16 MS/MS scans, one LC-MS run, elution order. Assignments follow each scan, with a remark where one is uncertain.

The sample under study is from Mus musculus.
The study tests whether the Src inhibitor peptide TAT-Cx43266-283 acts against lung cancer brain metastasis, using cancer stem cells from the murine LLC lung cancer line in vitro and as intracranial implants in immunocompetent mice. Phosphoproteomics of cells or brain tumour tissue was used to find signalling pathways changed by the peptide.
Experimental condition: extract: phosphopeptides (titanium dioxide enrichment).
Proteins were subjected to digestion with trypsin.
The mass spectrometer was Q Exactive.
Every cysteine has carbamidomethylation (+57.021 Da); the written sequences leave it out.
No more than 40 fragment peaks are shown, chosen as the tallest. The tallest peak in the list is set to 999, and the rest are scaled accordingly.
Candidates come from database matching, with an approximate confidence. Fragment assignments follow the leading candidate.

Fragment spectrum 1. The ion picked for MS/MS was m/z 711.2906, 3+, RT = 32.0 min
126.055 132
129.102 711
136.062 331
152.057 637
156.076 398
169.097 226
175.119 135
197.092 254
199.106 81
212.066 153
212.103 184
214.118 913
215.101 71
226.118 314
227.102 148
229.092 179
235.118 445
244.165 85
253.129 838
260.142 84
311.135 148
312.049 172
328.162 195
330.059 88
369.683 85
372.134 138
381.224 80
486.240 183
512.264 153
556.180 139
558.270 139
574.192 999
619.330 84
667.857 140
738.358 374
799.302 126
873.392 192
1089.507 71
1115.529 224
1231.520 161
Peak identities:
y1 +H	156.076
y2 +P	253.129
y3 +K	381.224
y4 +M	512.264
y6 +PE	738.358
y6(2+)	369.683
y10	1231.520
b2 +VN	214.118
b3 +N	328.162
y2-H2O	235.118
b2-NH3	197.092
b3-NH3	311.135
int PGG	212.103
int PGGC	372.134
int PEMK	486.240
int PGGCSD	574.192
First choice: VNNPGGCSDPQTS[Phospho]PEMKPH
Conf.: 80%
Could also be: VNNPGGCSDPQT[Phospho]SPEMKPH (5%)
Source protein: E3 ubiquitin-protein ligase makorin-2 (Mkrn2, Q9ERV1)
Measured neutral mass: 2130.850 Da

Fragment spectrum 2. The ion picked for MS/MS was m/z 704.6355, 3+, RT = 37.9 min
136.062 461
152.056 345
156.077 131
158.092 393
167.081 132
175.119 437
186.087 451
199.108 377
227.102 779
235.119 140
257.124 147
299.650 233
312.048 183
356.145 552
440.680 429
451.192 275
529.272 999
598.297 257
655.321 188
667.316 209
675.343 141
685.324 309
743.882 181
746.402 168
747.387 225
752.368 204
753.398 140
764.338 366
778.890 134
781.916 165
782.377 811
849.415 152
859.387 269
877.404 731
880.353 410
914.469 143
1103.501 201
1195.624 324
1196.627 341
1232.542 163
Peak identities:
y1 +R	175.119
y4 +PQE	529.272
y7 +PSS[Phospho]	880.353
y7(2+)	440.680
b2 +TP	199.108
b4 +DH	451.192
b8	877.404
b10 +PE	1103.501
b11 +E	1232.542
y1-NH3	158.092
y5-H3PO4	598.297
y5-H3PO4(2+)	299.650
y6-H3PO4	685.324
y7-H3PO4	782.377
b8-H2O	859.387
a8	849.415
int PE	227.102
int HP	235.119
int PEE	356.145
First choice: TPDHPSELPEEPSS[Phospho]PQER
Conf.: 98%
Matched intensity: 62%
Backbone bonds with an ion: 7 of 17
Source protein: Microtubule-associated protein 2 (Map2, P20357)
Measured neutral mass: 2110.885 Da

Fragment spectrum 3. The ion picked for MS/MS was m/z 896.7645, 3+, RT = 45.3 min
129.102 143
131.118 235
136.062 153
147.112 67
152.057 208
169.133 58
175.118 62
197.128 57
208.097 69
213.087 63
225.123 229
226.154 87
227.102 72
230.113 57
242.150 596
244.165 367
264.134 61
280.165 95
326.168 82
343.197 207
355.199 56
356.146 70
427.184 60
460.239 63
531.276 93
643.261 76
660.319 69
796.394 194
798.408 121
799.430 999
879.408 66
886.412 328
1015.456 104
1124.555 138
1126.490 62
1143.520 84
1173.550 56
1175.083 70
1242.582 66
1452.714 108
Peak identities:
y1 +K	147.112
y2 +P	244.165
y4 +SE	460.239
y5 +A	531.276
y6 +E	660.319
y8 +PE	886.412
y9 +E	1015.456
y10 +Q	1143.520
y11 +V	1242.582
y13 +PI	1452.714
y21(2+)	1173.550
b2 +LQ	242.150
b3 +T	343.197
y1-H2O	129.102
y2-H2O	226.154
y3-H2O	355.199
y10-NH3	1126.490
y21-H3PO4(2+)	1124.555
y22-H3PO4(2+)	1175.083
b2-NH3	225.123
b3-NH3	326.168
int PV-CO	169.133
int PV	197.128
int EP	227.102
int QT	230.113
int EPE	356.146
int PEEA	427.184
int PEEASE	643.261
First choice: LQTPVTSERGS[Phospho]PIVQEPEEASEPK
Conf.: 95%
Matched intensity: 60%
Backbone bonds with an ion: 12 of 23
Source protein: Ankyrin-2 (Ank2, Q8C8R3)
Measured neutral mass: 2687.272 Da

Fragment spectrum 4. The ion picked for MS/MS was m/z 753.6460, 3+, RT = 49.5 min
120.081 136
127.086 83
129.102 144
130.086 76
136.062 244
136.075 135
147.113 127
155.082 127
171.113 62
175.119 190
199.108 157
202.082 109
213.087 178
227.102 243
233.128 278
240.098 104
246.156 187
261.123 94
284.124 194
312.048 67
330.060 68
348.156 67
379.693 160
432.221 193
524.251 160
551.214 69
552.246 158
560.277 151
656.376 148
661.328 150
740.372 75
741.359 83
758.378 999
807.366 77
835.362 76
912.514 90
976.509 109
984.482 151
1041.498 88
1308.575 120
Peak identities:
y1 +R	175.119
y2 +A	246.156
y4 +GE	432.221
y5 +Q	560.277
y6 +T	661.328
y7 +P	758.378
y7(2+)	379.693
y9 +PE	984.482
y10 +G	1041.498
b2 +PY	261.123
b3 +S	348.156
b5 +GF	552.246
b8 +PDA	835.362
y7-H2O	740.372
y7-NH3	741.359
a2	233.128
a5	524.251
a8	807.366
int GP-CO	127.086
int GP	155.082
int PT-CO	171.113
int PT	199.108
int PD	213.087
int PE	227.102
int PDA	284.124
immonium F	120.081
immonium Y	136.075
First choice: PYSGFPDAS[Phospho]SEGPEPTQGEAR
Conf.: 50%
Could also be: PYSGFPDASS[Phospho]EGPEPTQGEAR (45%)
Source protein: Caveolae-associated protein 1 (Cavin1, O54724)
Measured neutral mass: 2257.916 Da

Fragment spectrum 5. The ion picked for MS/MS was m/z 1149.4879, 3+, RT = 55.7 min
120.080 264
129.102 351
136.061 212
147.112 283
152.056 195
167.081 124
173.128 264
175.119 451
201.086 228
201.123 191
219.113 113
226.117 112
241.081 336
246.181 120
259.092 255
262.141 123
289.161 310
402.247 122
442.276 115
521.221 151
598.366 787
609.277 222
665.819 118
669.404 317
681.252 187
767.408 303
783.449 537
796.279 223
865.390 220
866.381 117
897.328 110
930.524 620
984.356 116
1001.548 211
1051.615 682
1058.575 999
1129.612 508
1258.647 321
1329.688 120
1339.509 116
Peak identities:
y1 +R	175.119
y2 +N	289.161
y3 +I	402.247
y5 +PV	598.366
y6 +A	669.404
y7 +N	783.449
y8 +F	930.524
y9 +A	1001.548
y10 +G	1058.575
y11 +A	1129.612
y12 +E	1258.647
y13 +A	1329.688
b2 +FA	219.113
int AE	201.086
int EE-H2O	241.081
int EE	259.092
immonium F	120.080
First choice: FAEEPMRS[Phospho]DSENGEEEEAAEAGAFNAPVINR
Conf.: 50%
Could also be: FAEEPMRSDS[Phospho]ENGEEEEAAEAGAFNAPVINR (40%)
Source protein: cAMP-dependent protein kinase type II-beta regulatory subunit (Prkar2b, P31324)
Measured neutral mass: 3445.442 Da

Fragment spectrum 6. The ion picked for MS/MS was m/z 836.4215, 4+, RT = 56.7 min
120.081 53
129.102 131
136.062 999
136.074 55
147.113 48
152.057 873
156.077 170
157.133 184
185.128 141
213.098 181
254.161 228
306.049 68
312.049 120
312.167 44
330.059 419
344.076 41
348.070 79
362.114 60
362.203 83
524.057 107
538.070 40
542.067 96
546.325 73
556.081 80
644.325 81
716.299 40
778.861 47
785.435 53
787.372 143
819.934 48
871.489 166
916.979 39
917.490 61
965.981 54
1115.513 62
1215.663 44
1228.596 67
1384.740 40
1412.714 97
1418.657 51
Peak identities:
y1 +K	147.113
y3 +SQ	362.203
y5 +AI	546.325
y8 +PLD	871.489
y11 +SEK	1215.663
y15(2+)	785.435
y18(2+) +PPS[Phospho]	965.981
y18(3+)	644.325
b2 +AL	185.128
b13	1412.714
y1-H2O	129.102
y16-H3PO4(2+)	819.934
y18-H3PO4(2+)	916.979
a2	157.133
int PPS[Phospho]	362.114
First choice: ALLTWRPTSGEAEPPS[Phospho]PSAVSEKPLDAISQK
Conf.: 85%
Matched intensity: 24%
Backbone bonds with an ion: 8 of 30
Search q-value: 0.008
Source protein: Brefeldin A-inhibited guanine nucleotide-exchange protein 1 (Arfgef1, G3X9K3)
Measured neutral mass: 3341.657 Da

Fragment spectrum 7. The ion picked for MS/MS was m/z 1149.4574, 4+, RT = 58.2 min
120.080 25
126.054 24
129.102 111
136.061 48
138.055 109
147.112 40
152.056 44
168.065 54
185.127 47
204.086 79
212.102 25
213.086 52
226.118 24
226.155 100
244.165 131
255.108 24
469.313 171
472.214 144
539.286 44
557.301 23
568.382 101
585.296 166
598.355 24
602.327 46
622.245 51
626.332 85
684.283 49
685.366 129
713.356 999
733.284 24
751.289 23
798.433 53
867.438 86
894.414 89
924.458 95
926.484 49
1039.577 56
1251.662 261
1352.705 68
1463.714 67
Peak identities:
y1 +K	147.112
y2 +P	244.165
y4 +PK	469.313
y5 +V	568.382
y7 +DD	798.433
y9 +IQ	1039.577
y11 +PD	1251.662
y11(2+)	626.332
y12 +T	1352.705
b4	472.214
b5 +L	585.296
b6 +Q	713.356
b8 +PG	867.438
b9 +G	924.458
y1-H2O	129.102
y2-H2O	226.155
b2-NH3	255.108
a5	557.301
a6	685.366
int PGG	212.102
int PD	213.086
int QP	226.118
int PDIQDD	684.283
First choice: DRAELQPGGPS[Phospho]EDECS[Phospho]DAS[Phospho]VEAAEDCVQTPDIQDDVPKPK
Conf.: 60%
Measured neutral mass: 4593.800 Da

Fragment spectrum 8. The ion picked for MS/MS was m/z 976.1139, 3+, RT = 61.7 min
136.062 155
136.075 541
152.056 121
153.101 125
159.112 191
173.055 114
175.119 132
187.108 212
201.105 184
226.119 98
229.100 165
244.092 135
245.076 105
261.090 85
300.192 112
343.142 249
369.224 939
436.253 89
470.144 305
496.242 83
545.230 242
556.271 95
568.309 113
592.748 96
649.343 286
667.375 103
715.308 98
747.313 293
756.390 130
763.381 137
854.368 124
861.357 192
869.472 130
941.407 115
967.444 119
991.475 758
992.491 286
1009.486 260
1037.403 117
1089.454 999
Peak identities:
y1 +R	175.119
y3 +PP	369.224
y6 +PNS[Phospho]	747.313
y7 +N	861.357
b2 +SV	187.108
b3 +L	300.192
y6-H3PO4	649.343
y7-H3PO4	763.381
b7-H2O	568.309
b8-H2O	667.375
a2	159.112
immonium Y	136.075
First choice: SVLTAGGVSGEELDENYVPM[Oxidation]NPNS[Phospho]PPR as its M+1 isotope
Conf.: 55%
Measured neutral mass: 2925.320 Da (M+1 peak)

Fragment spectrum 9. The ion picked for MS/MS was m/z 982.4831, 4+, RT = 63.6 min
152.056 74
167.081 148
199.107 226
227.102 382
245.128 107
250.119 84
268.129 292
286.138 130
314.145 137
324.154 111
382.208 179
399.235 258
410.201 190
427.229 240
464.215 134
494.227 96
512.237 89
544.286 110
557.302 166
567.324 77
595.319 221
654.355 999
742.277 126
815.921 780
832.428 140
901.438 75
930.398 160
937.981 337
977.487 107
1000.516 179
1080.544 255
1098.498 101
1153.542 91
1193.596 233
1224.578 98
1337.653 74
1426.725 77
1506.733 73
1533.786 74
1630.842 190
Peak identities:
y5	557.302
y6 +P	654.355
y11	1153.542
y12 +A	1224.578
y13 +L	1337.653
y15 +PV	1533.786
y16 +P	1630.842
y16(2+)	815.921
y16(3+)	544.286
y18(2+) +PF	937.981
y21(2+) +PST	1080.544
y23(2+) +PE	1193.596
b4	314.145
b5 +I	427.229
b7 +PA	595.319
y2-NH3	245.128
b5-NH3	410.201
b10-NH3	901.438
a5	399.235
a7	567.324
int TP	199.107
int PE	227.102
int P[Oxidation]TA-H2O	268.129
int P[Oxidation]TA	286.138
int PPE	324.154
int PEPST	512.237
First choice: AGQGIPAPPEAS[Phospho]P[Oxidation]TAVPEPSTPFPPVLASGMSHPPPTSR as its M+1 isotope
Conf.: 30%
Could also be: AGQGIPAP[Oxidation]PEAS[Phospho]PTAVPEPSTPFPPVLASGMSHPPPTSR as its M+1 isotope (20%); AGQGIPAPP[Oxidation]EAS[Phospho]PTAVPEPSTPFPPVLASGMSHPPPTSR as its M+1 isotope (20%); AGQGIPAPPEAS[Phospho]PTAVP[Oxidation]EPSTPFPPVLASGMSHPPPTSR as its M+1 isotope (15%)
Source protein: UV excision repair protein RAD23 homolog A (Rad23a, P54726)
Measured neutral mass: 3925.903 Da (M+1 peak)

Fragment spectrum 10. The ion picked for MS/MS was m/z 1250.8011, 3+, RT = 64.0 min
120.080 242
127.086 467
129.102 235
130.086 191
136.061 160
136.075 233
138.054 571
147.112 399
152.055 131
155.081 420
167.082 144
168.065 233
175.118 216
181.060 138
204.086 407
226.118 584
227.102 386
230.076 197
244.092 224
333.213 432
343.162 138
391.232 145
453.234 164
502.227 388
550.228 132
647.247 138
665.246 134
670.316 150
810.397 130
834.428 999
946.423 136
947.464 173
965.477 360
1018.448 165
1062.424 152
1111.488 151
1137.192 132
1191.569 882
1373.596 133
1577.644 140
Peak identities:
y1 +K	147.112
y3 +SV	333.213
y7	834.428
y8 +M	965.477
y10 +PE	1191.569
y18(2+)	1018.448
b2 +GP	155.081
y1-H2O	129.102
y1-NH3	130.086
y8-H2O	947.464
a2	127.086
int PQ	226.118
int PE	227.102
int PQFE	502.227
immonium F	120.080
First choice: GPSS[Phospho]QEDES[Phospho]GGLEDS[Phospho]PDRGACSTPEMPQFESVK
Conf.: 15%
Could also be: GPS[Phospho]SQEDES[Phospho]GGLEDS[Phospho]PDRGACSTPEMPQFESVK (10%); GPS[Phospho]S[Phospho]QEDESGGLEDS[Phospho]PDRGACSTPEMPQFESVK (10%)
Measured neutral mass: 3749.381 Da

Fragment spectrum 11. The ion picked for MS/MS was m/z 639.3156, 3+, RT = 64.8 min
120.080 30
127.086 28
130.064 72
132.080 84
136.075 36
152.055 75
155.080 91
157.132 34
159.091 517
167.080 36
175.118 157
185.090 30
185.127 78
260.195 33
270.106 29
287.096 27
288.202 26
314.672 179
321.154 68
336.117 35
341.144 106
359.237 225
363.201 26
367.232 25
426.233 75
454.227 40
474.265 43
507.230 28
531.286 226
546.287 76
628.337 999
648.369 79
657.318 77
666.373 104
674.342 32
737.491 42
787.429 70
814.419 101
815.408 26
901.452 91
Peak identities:
y1 +R	175.118
y2 +L	288.202
y3 +A	359.237
y4 +D	474.265
y5 +G	531.286
y6 +P	628.337
y6(2+)	314.672
y7 +W	814.419
y8 +S	901.452
b2 +LA	185.127
b4-H3PO4	367.232
b7-H3PO4	666.373
a2	157.132
int PG-CO	127.086
int PG	155.080
int PS-H2O	167.080
int PS	185.090
int PGD	270.106
int PGDA	341.144
int PTTPG	454.227
immonium W	159.091
First choice: LAIS[Phospho]PTTPGPSWPGDALR
Conf.: 45%
Could also be: LAISPTT[Phospho]PGPSWPGDALR (40%); LAISPT[Phospho]TPGPSWPGDALR (10%)
Source protein: Neurochondrin (Ncdn, Q9Z0E0)
Measured neutral mass: 1914.925 Da

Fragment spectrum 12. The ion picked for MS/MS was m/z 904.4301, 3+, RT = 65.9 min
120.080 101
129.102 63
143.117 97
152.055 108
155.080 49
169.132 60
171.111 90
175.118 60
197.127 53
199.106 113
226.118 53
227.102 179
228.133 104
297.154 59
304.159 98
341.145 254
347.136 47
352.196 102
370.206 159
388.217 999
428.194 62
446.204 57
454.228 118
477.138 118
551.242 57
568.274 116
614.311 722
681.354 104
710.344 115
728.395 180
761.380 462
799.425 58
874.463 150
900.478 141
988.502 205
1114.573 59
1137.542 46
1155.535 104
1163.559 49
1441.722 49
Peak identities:
y4	388.217
y6 +PE	614.311
y7 +F	761.380
y8 +L	874.463
y9 +N	988.502
y13	1441.722
b2 +AV	171.111
b3 +G	228.133
y1-H2O	129.102
y4-H2O	370.206
b4-H2O	297.154
a2	143.117
int PG	155.080
int VP-CO	169.132
int VP	197.127
int PT	199.106
int PE	227.102
int PEN	341.145
int PENL	454.228
int PENLNL	681.354
immonium F	120.080
First choice: AVGSM[Oxidation]PTAGSAGS[Phospho]VPENLNLFPEPGSK as its M+1 isotope
Conf.: 30%
Could also be: AVGS[Phospho]M[Oxidation]PTAGSAGSVPENLNLFPEPGSK as its M+1 isotope (25%); AVGSM[Oxidation]PTAGS[Phospho]AGSVPENLNLFPEPGSK as its M+1 isotope (15%); AVGSM[Oxidation]PT[Phospho]AGSAGSVPENLNLFPEPGSK as its M+1 isotope (10%)
Measured neutral mass: 2710.268 Da (M+1 peak)

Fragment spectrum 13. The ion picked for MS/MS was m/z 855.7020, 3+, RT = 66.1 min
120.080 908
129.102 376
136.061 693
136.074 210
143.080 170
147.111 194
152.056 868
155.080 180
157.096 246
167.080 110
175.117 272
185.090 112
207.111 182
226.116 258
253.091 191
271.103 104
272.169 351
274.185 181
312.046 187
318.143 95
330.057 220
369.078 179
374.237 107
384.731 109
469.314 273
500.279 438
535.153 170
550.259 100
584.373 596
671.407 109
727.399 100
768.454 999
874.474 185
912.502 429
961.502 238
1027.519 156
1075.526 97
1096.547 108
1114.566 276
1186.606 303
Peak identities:
y1 +K	147.111
y4 +GGI	374.237
y6 +PL	584.373
y7 +S	671.407
y8 +P	768.454
y8(2+)	384.731
y10 +GS	912.502
y12 +SD	1114.566
b3 +NSS[Phospho]	369.078
y1-H2O	129.102
y12-H2O	1096.547
b3-H3PO4	271.103
b5-H2O	535.153
immonium F	120.080
First choice: NSS[Phospho]PSIS[Phospho]PNTSFASDGSPSPLGGIK as its M+1 isotope
Conf.: 35%
Could also be: NSS[Phospho]PS[Phospho]ISPNTSFASDGSPSPLGGIK as its M+1 isotope (20%); NSS[Phospho]PSISPNTS[Phospho]FASDGSPSPLGGIK as its M+1 isotope (10%); NS[Phospho]SPSIS[Phospho]PNTSFASDGSPSPLGGIK as its M+1 isotope (5%)
Measured neutral mass: 2564.084 Da (M+1 peak)

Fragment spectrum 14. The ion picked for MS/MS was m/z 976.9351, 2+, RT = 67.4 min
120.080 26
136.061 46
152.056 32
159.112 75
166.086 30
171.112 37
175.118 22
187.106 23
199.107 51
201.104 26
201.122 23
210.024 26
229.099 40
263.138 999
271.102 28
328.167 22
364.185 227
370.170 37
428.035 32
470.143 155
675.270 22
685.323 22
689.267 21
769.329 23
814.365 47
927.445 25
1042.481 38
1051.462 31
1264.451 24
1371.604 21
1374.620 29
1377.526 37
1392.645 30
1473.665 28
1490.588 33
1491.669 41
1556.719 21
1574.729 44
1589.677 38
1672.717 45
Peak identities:
y1 +F	166.086
y2 +P	263.138
y3 +T	364.185
b12	1264.451
b13 +L	1377.526
b13(2+)	689.267
b15 +IV	1589.677
b3-H3PO4	271.102
b4-H3PO4	370.170
b14-H3PO4	1392.645
b16-H2O	1672.717
int VA	171.112
int TP	199.107
int VT	201.122
immonium F	120.080
First choice: NSS[Phospho]VASEAHGEDLIVTPF
Conf.: 40%
Could also be: NSSVAS[Phospho]EAHGEDLIVTPF (35%); NS[Phospho]SVASEAHGEDLIVTPF (25%)
Source protein: 3',5'-cyclic-AMP phosphodiesterase 4A (Pde4a, O89084)
Measured neutral mass: 1951.856 Da

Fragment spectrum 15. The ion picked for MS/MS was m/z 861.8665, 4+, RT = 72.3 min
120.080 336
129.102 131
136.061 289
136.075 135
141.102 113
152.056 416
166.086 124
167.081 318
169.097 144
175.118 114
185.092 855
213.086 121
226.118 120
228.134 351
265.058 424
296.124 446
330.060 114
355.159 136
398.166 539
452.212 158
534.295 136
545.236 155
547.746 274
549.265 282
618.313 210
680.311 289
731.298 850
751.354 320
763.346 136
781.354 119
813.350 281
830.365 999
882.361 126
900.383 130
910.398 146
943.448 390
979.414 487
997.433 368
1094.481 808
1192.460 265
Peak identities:
y10	1192.460
b2 +PA	169.097
b3 +G	226.118
b5 +GD	398.166
b6 +F	545.236
b8 +GE	731.298
b9 +V	830.365
b10 +L	943.448
y2-H3PO4	185.092
y2-H2O	265.058
y8-H3PO4	900.383
y9-H3PO4	997.433
y10-H3PO4	1094.481
a2	141.102
int LN	228.134
int PEQ	355.159
int PPEQ	452.212
int PPPEQ	549.265
immonium F	120.080
First choice: PAGGDFGEVLNSTANATSTMTTEPPPEQMTES[Phospho]P
Conf.: 90%
Matched intensity: 61%
Backbone bonds with an ion: 8 of 32
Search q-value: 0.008
Source protein: Tumor protein D52 (Tpd52, Q62393)
Measured neutral mass: 3443.437 Da

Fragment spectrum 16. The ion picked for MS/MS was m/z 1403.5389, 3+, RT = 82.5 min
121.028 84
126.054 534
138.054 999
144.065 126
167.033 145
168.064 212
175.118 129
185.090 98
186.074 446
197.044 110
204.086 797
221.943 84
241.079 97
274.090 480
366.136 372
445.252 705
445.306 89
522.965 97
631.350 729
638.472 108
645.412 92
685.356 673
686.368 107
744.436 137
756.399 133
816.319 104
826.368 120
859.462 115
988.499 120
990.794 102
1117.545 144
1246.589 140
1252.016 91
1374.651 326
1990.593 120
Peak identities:
y1 +R	175.118
y4 +GNV	445.252
y6 +SV	631.350
y7 +I	744.436
y8 +D	859.462
y9 +E	988.499
y10 +E	1117.545
y11 +E	1246.589
y13 +GA	1374.651
First choice: ENDS[Phospho]SEEMDVLQASS[Phospho]PVSDDTT[Phospho]QEGAEEEDISVGNVR
Conf.: 10%
Could also be: ENDSS[Phospho]EEMDVLQASS[Phospho]PVSDDTT[Phospho]QEGAEEEDISVGNVR (10%); ENDS[Phospho]SEEMDVLQASS[Phospho]PVS[Phospho]DDTTQEGAEEEDISVGNVR (5%); ENDS[Phospho]S[Phospho]EEMDVLQASS[Phospho]PVSDDTTQEGAEEEDISVGNVR (5%)
Measured neutral mass: 4207.595 Da